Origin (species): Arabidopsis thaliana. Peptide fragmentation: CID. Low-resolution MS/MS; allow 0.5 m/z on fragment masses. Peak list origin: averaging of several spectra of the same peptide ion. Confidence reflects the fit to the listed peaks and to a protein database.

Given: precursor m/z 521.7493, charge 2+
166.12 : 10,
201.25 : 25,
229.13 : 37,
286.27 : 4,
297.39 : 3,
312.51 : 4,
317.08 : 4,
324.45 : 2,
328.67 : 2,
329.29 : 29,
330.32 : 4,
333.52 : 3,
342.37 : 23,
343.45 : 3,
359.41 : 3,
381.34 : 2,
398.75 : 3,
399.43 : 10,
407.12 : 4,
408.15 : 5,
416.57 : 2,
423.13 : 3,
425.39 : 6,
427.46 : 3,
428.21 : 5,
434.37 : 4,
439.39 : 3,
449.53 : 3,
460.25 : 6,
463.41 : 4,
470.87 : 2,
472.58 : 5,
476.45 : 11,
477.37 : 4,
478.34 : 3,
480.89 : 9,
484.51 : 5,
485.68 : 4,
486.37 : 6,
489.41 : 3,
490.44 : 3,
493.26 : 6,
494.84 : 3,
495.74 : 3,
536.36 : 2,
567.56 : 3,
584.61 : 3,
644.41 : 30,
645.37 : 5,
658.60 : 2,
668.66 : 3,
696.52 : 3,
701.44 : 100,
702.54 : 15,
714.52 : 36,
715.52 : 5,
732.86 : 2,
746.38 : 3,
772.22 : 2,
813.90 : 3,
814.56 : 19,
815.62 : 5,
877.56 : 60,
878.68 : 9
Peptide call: DLIGPAM[Oxidation]YF
Posterior probability: 99%
Calculated monoisotopic mass: 1041.4841 Da | Intensity explained: 74% | Protein match: UDP-arabinopyranose mutase 2 (RGP2, Q9LFW1) | Order not shown by the fragments: D1-L2, P5-A6
Assignments: y1 (166.12), a2 (201.25), b2 (229.13), y2 (329.29), b3 (342.37), b4-H2O (381.34), b4 (399.43), y3 (476.45), y3 13C (477.37), b6 (567.56), y5 (644.41), y5 13C (645.37), b7-H2O (696.52), y6 (701.44), y6 13C (702.54), b7 (714.52), b7 13C (715.52), y7 (814.56), y7 13C (815.62), b8 (877.56), b8 13C (878.68)